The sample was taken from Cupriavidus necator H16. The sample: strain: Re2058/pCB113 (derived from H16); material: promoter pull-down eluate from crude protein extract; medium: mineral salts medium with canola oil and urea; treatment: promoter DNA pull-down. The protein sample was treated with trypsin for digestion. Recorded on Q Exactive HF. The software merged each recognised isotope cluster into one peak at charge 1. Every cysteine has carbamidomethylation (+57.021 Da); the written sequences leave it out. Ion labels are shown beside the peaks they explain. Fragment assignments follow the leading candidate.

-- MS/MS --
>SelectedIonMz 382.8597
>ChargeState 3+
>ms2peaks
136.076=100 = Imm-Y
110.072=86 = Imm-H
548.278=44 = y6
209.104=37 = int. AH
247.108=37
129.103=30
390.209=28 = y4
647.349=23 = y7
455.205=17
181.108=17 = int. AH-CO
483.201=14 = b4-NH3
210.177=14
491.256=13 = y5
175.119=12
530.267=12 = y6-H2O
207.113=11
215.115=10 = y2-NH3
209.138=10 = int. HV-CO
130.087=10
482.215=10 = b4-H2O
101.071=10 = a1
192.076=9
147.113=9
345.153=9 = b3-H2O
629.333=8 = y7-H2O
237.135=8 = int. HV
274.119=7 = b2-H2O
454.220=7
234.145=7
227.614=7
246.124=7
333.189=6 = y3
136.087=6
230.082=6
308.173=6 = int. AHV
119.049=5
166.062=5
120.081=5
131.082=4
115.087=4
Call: QYAHVGTGTRG
Posterior probability: 99%
Elemental formula: C48H75N17O16; Monoisotopic mass: 1145.5578 Da; Intensity explained: 68%; Cleavages seen: 5 of 10; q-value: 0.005; Organism: Cupriavidus necator